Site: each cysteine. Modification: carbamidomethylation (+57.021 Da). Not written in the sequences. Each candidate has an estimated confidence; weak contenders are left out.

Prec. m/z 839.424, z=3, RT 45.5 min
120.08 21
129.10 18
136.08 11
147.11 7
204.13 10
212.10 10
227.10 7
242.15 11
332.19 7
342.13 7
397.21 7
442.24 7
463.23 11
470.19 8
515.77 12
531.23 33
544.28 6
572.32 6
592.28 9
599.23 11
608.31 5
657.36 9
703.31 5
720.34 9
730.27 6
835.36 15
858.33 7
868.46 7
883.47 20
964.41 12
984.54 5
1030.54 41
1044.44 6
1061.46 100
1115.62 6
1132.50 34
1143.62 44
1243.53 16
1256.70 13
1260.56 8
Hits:
  KFPNPGIEFIIQAPEDQEMQGK 0.99
Chemical formula: C113H174N28O35S
Calculated monoisotopic mass: 2515.2417 Da
Explained intensity: 95%
Cleavages seen: 14 of 21
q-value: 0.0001
Measured neutral mass: 2515.250 Da
Order taken from the database: K1-E8
Peak assignments: 147.11 (y1), 204.13 (y2), 332.19 (y3), 463.23 (y4), 592.28 (y5), 720.34 (y6), 835.36 (y7), 964.41 (y8), 1061.46 (y9), 531.23 (y9 2+), 1132.50 (y10), 1260.56 (y11), 883.47 (b8), 442.24 (b8 2+), 1030.54 (b9), 515.77 (b9 2+), 1143.62 (b10), 572.32 (b10 2+), 1256.70 (b11), 129.10 (y1-H2O), 703.31 (y6-NH3), 1044.44 (y9-NH3), 1243.53 (y11-NH3), 1115.62 (a10), 212.10 (internal PN), 227.10 (internal PE), 242.15 (internal IQ), 342.13 (internal PED), 397.21 (internal PGIE), 470.19 (internal PEDQ), 544.28 (internal PGIEF), 599.23 (internal PEDQE), 608.31 (internal PNPGIE), 657.36 (internal PGIEFI), 730.27 (internal PEDQEM), 120.08 (imm. F)

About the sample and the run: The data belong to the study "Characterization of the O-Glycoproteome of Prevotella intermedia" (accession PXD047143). The sample is from Prevotella intermedia ATCC 25611 = DSM 20706. The proteins had been digested by trypsin. The measurements were made on Orbitrap Fusion Lumos.